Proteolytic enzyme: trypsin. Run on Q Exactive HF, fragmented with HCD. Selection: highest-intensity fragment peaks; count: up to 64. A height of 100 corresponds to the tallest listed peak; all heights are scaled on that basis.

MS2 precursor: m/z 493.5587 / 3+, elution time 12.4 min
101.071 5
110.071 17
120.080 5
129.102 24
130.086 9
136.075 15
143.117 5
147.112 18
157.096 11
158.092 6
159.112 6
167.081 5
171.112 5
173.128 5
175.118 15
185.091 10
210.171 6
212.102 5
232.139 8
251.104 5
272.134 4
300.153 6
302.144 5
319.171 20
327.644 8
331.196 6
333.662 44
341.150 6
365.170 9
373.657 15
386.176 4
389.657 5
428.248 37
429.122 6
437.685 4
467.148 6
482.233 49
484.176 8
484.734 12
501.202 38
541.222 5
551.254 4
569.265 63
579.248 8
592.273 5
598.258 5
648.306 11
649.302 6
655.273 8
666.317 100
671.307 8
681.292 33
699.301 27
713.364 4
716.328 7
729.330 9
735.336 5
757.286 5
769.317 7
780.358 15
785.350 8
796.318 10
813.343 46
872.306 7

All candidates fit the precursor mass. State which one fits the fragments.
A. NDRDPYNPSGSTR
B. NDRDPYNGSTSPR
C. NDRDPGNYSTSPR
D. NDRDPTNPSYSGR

NDRDPTNPSYSGR (D). Matched b and y ions by option: 5 for A, 5 for B, 7 for C and 14 for D.

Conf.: 0.99
Matched peaks:
  136.075 imm. Y
  157.096 internal PS-CO
  158.092 y_1-NH3
  167.081 internal PS-H2O
  175.118 y_1
  185.091 internal PS
  212.102 internal NP
  232.139 y_2
  251.104 b_4++
  272.134 internal DR
  302.144 y_3-NH3
  319.171 y_3
  333.662 y_6++
  341.150 b_6-H2O++
  365.170 y_10+++
  386.176 b_3
  482.233 y_4
  484.176 b_4-NH3
  501.202 b_4
  551.254 y_5-H2O
  569.265 y_5
  598.258 b_5
  648.306 y_6-H2O
  666.317 y_6
  671.307 a_6
  681.292 b_6-H2O
  699.301 b_6
  780.358 y_7
  785.350 a_7
  796.318 b_7-NH3
  813.343 b_7